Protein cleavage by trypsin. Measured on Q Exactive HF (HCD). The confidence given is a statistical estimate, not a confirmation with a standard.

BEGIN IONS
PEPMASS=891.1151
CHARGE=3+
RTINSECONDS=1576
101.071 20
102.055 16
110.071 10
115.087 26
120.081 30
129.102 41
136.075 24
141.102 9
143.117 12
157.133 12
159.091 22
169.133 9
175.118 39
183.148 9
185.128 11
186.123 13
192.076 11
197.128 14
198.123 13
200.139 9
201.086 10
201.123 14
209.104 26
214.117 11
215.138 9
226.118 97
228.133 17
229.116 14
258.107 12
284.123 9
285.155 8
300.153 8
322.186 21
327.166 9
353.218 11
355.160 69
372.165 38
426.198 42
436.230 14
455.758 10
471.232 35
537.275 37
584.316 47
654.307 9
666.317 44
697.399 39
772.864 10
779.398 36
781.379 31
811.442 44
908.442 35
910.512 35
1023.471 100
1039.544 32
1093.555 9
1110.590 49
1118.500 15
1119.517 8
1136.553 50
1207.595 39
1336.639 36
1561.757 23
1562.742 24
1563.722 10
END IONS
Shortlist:
- AHYVLLNVEAPQEAIDELETNFR, 99%
Mods: none
Chemical formula: C119H183N31O39
Precursor mass error: -2.0 ppm
Bonds covered: 20 of 22
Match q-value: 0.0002
Precursor neutral mass: 2670.323 Da
Labelled peaks:
m/z 175.118: y1
m/z 322.186: y2
m/z 436.230: y3
m/z 537.275: y4
m/z 666.317: y5
m/z 779.398: y6
m/z 908.442: y7
m/z 1023.471: y8
m/z 1136.553: y9
m/z 1207.595: y10
m/z 1336.639: y11
m/z 1561.757: y13
m/z 781.379: y13^2
m/z 209.104: b2
m/z 372.165: b3
m/z 471.232: b4
m/z 584.316: b5
m/z 697.399: b6
m/z 811.442: b7
m/z 910.512: b8
m/z 455.758: b8^2
m/z 1039.544: b9
m/z 1110.590: b10
m/z 1119.517: y9-17
m/z 772.864: y13-17^2
m/z 1093.555: b10-17
m/z 157.133: AI-28 internal
m/z 185.128: AI internal
m/z 186.123: NV-28 internal
m/z 198.123: PQ-28 internal
m/z 200.139: LN-28 internal
m/z 201.086: EA internal
m/z 201.123: VE-28 internal
m/z 214.117: NV internal
m/z 226.118: PQ internal
m/z 228.133: LN internal
m/z 229.116: VE internal
m/z 258.107: QE internal
m/z 300.153: VEA internal
m/z 355.160: PQE internal
m/z 426.198: EAPQ internal
m/z 654.307: PQEAID internal
m/z 101.071: immonium Q
m/z 102.055: immonium E
m/z 110.071: immonium H
m/z 120.081: immonium F
m/z 136.075: immonium Y